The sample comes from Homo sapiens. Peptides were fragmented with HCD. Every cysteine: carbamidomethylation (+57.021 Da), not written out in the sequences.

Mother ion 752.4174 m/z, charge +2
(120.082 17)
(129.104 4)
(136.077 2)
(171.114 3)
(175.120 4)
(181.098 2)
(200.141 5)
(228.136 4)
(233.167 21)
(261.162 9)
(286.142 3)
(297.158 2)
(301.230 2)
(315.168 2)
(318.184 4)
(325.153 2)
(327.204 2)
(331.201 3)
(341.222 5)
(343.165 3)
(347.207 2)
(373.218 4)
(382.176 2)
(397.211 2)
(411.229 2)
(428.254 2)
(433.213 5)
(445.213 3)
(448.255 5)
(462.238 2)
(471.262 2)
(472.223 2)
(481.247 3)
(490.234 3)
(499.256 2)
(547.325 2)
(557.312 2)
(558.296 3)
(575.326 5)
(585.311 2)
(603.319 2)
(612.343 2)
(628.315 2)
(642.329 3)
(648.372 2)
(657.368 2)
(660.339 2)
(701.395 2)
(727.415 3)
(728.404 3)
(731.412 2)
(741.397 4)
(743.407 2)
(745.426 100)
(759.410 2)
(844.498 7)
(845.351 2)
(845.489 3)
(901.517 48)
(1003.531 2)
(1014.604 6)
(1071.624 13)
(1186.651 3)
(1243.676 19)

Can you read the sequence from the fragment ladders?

A precursor at m/z 752.4174 with charge 2+ means a neutral mass of 1502.820 Da.

y series | from C-terminus | start H2O + H+ (19.018):
y1 175.120: +156.102 = R
y3 347.207: +172.087 = tentatively A + T, order unknown
y4 448.255: +101.048 = T
y5 547.325: +99.070 = V
y6 648.372: +101.047 = T
y7 745.426: +97.054 = P
y8 844.498: +99.072 = V
y9 901.517: +57.019 = G
y10 1014.604: +113.087 = L/I
y11 1071.624: +57.020 = G
y12 1186.651: +115.027 = D
y13 1243.676: +57.025 = G
From the last y ion to the whole peptide (MH+): 260.15 = tentatively F + L/I, order unknown

b series | from N-terminus | start H+ (1.007):
b2 261.162: +260.155 = tentatively F + L/I, order unknown
b3 318.184: +57.022 = G
b4 433.213: +115.029 = D
b5 490.234: +57.021 = G
b6 603.319: +113.085 = L/I
b7 660.339: +57.020 = G
b8 759.410: +99.071 = V

Combined: <260.155>GDGLGVPTVT<172.087>R. These steps give only the mass of each gap. I and L are not distinguished.

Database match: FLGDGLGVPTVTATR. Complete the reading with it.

FL weighs 260.152, for the gap of 260.155.
AT weighs 172.085, for the gap of 172.087.
Peptide mass: 1502.809 Da (calculated).

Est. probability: 0.99
Fragment matches: 120.082 F immonium; 171.114 LG internal; 175.120 y1; 228.136 GLG internal; 233.167 a2; 261.162 b2; 286.142 LGD internal; 318.184 b3; 327.204 GLGV internal; 343.165 LGDG internal; 347.207 y3; 373.218 y7²⁺; 433.213 b4; 448.255 y4; 462.238 a5; 472.223 b5-H2O; 490.234 b5; 547.325 y5; 575.326 a6; 585.311 b6-H2O; 603.319 b6; 642.329 b7-H2O; 648.372 y6; 660.339 b7; 727.415 y7-H2O; 728.404 y7-NH3; 731.412 a8; 741.397 b8-H2O; 743.407 parent-H2O²⁺; 745.426 y7; 759.410 b8; 844.498 y8; 901.517 y9; 1014.604 y10; 1071.624 y11; 1186.651 y12; 1243.676 y13